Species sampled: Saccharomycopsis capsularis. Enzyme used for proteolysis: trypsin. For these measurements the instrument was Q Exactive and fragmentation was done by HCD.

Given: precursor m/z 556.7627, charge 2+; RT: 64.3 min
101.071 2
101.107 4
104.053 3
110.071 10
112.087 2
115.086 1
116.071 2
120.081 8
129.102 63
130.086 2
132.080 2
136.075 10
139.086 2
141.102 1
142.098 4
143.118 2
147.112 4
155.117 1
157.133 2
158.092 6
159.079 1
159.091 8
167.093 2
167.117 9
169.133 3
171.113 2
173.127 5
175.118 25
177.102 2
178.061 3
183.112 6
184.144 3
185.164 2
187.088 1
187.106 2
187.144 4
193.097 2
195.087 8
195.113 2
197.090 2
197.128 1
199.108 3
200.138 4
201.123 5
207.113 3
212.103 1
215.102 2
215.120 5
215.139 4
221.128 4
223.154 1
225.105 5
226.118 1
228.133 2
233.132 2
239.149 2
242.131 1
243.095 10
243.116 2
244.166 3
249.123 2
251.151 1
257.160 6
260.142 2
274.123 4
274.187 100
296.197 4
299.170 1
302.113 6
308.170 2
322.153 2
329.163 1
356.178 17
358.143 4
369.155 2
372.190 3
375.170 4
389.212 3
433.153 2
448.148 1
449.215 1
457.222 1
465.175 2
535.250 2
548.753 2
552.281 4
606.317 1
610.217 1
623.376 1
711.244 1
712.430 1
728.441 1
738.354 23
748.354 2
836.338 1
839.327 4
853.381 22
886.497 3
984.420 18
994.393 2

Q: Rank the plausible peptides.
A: KMDWYDVR (prob. 0.99)

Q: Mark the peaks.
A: y(1) 175.118; y(2) 274.187; y(3) 389.212; y(4) 552.281; y(5) 738.354; y(6) 853.381; y(7) 984.420; b(2) 260.142; b(3) 375.170; y(1)-NH3 158.092; y(2)-NH3 257.160; y(3)-NH3 372.190; y(4)-NH3 535.250; b(2)-H2O 242.131; b(2)-NH3 243.116; b(3)-NH3 358.143; a(1) 101.107; DV-CO internal 187.106; DV internal 215.102; DW internal 302.113; MDW internal 433.153; DWY internal 465.175; imm M 104.053; imm R-NH3 112.087; imm Y 136.075; imm W 159.091

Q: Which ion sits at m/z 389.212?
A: Assignment for m/z 389.212: y(3), i.e. the last 3 residues (DVR), charge 1+.

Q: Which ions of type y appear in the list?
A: y1, y2, y3, y4, y5, y6 and y7.

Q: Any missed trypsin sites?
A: The peptide has 1, after K1.

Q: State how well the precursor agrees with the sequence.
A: The computed m/z is 556.7633; the error is therefore -1.1 ppm.